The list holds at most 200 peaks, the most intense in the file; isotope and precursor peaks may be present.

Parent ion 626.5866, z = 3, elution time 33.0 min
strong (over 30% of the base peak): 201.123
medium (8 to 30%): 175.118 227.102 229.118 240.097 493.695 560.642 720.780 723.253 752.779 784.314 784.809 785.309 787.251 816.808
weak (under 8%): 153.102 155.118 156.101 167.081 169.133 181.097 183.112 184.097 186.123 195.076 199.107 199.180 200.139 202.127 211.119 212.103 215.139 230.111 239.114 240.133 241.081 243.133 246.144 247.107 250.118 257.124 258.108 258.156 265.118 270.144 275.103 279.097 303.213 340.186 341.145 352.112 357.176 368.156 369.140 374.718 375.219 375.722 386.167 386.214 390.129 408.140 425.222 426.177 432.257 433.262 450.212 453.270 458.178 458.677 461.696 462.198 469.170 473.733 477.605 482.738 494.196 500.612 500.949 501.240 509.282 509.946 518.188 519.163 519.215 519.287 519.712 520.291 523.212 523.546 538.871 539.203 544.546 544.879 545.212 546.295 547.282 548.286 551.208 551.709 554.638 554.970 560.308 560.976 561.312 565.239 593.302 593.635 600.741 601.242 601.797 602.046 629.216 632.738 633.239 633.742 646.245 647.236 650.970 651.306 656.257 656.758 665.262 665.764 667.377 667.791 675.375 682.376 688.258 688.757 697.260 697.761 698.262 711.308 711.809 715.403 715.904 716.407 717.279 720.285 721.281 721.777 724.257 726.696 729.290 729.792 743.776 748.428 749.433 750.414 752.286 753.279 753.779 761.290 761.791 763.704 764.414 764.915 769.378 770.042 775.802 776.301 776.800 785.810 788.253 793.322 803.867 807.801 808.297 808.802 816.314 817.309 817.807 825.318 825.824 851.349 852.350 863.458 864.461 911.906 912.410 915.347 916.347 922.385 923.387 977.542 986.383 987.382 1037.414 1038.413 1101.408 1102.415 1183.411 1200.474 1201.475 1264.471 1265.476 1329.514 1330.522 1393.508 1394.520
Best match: DIQQEYDAKC(+119.00)DQM(+15.99)R
Confidence in the match: 0.90
PTMs: cysteinylation on C10 and oxidation on M13; Chemical formula: C73H116N22O30S3; Theoretical neutral mass: 1876.7390 Da; Precursor error: -0.5 ppm; Share of listed intensity explained: 56%; Backbone bonds with an ion: 11 of 13; Precursor neutral mass: 1876.738 Da; Residues the ladder does not order: D1-I2, Q12-M13
What each peak is: [(175.118, "y1"), (200.139, "int. AK"), (201.123, "a2"), (202.127, "a2 M+1"), (229.118, "b2"), (230.111, "int. QE-CO"), (240.097, "int. QE-H2O"), (257.124, "int. QQ"), (258.108, "int. QE"), (258.156, "y2-CH4SO"), (279.097, "int. YD"), (357.176, "b3"), (368.156, "int. QQE-H2O"), (386.167, "int. QQE"), (386.214, "y3-CH4SO"), (390.129, "int. EYD-H2O"), (408.140, "int. EYD"), (426.177, "y6-CH4SO++"), (450.212, "y3"), (458.178, "y6++"), (458.677, "y6++ M+1"), (461.696, "y7-CH4SO++"), (462.198, "y7-CH4SO++ M+1"), (493.695, "y7++"), (494.196, "y7++ M+1"), (501.240, "y4-CH4SO"), (551.208, "y8++"), (551.709, "y8++ M+1"), (565.239, "y4"), (600.741, "y9-CH4SO++"), (601.242, "y9-CH4SO++ M+1"), (632.738, "y9++"), (633.239, "y9++ M+1"), (633.742, "y9++ M+2"), (665.262, "y10-CH4SO++"), (665.764, "y10-CH4SO++ M+1"), (688.258, "y10-H2O++"), (688.757, "y10-H2O++ M+1"), (697.260, "y10++"), (697.761, "y10++ M+1"), (698.262, "y10++ M+2"), (723.253, "y5-CH4SO"), (724.257, "y5-CH4SO M+1"), (729.290, "y11-CH4SO++"), (729.792, "y11-CH4SO++ M+1"), (752.286, "y11-H2O++"), (752.779, "y11-NH3++"), (753.279, "y11-NH3++ M+1"), (753.779, "y11-NH3++ M+2"), (761.290, "y11++"), (761.791, "y11++ M+1"), (787.251, "y5"), (788.253, "y5 M+1"), (793.322, "y12-CH4SO++"), (816.314, "y12-H2O++"), (816.808, "y12-NH3++"), (817.309, "y12-NH3++ M+1"), (817.807, "y12-NH3++ M+2"), (825.318, "y12++"), (825.824, "y12++ M+1"), (851.349, "y6-CH4SO"), (852.350, "y6-CH4SO M+1"), (915.347, "y6"), (916.347, "y6 M+1"), (922.385, "y7-CH4SO"), (923.387, "y7-CH4SO M+1"), (986.383, "y7"), (987.382, "y7 M+1"), (1037.414, "y8-CH4SO"), (1038.413, "y8-CH4SO M+1"), (1101.408, "y8"), (1102.415, "y8 M+1"), (1200.474, "y9-CH4SO"), (1201.475, "y9-CH4SO M+1"), (1264.471, "y9"), (1265.476, "y9 M+1"), (1329.514, "y10-CH4SO"), (1330.522, "y10-CH4SO M+1"), (1393.508, "y10"), (1394.520, "y10 M+1")]

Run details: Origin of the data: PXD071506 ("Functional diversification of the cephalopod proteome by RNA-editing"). Species in the dataset: Homo sapiens and Doryteuthis pealeii. The study examines how extensive ADAR-mediated RNA editing (protein recoding) in the squid Doryteuthis pealeii reshapes the proteome, covering protein abundance, stability, subcellular localization, post-translational modifications and enzyme activity. It uses multi-protease abundance proteomics, phosphoproteomics and solvent-shift assays, with follow-up functional work on edited variants of the E3 ligase MARCHF5. Proteins were subjected to digestion with trypsin. Acquisition: HCD on Orbitrap Exploris 480.